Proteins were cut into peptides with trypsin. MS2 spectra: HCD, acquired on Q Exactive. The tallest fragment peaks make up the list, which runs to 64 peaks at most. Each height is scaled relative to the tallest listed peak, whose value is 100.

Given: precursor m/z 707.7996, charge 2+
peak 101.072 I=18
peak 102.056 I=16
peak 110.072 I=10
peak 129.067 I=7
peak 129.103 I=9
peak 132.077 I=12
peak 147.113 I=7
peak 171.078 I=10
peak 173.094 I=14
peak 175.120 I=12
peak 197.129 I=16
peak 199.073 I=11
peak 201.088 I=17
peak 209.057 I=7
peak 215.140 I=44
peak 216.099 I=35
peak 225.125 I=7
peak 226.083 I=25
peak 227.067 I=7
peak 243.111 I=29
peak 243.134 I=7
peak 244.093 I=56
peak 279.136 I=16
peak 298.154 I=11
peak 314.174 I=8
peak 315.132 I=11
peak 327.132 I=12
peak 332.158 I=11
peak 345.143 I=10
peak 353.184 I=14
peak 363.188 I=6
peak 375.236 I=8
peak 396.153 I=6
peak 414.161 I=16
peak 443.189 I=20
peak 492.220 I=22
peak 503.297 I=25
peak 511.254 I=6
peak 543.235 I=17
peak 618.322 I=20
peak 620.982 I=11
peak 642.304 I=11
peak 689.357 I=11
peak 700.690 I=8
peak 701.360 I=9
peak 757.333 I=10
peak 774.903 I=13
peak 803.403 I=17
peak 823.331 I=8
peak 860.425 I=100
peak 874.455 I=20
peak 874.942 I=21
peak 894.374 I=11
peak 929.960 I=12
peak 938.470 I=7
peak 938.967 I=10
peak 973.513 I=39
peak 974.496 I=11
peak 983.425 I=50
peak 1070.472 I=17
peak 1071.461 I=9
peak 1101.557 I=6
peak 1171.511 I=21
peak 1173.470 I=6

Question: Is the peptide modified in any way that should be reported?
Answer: Modifications to report: none.

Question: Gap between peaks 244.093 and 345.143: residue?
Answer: For a gap of 101.050, the match is threonine (T), with residue mass 101.048.

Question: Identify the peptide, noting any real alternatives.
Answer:
1. NETSPEDVGGMHAA: 0.99

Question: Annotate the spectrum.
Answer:
E immonium: 102.056
H immonium: 110.072
a2+: 216.099
b2-H2O+: 226.083
b2-NH3+: 227.067
b2+: 244.093
y3+: 298.154
b3-H2O+: 327.132
b3+: 345.143
b4-H2O+: 414.161
y10++: 492.220
y6+: 543.235
y7+: 642.304
y8+: 757.333
y10+: 983.425
y11+: 1070.472
y12+: 1171.511

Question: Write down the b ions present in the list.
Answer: b2 and b3.

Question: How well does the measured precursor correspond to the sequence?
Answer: Calculated m/z 707.7988 implies an error of +1.1 ppm.

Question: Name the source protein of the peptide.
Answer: pyruvate, phosphate dikinase (AXG93_4273s1040, A0A176VEY9), residues 645 to 658 (not unique: other genes encoding it, 1).

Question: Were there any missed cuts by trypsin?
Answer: No, none.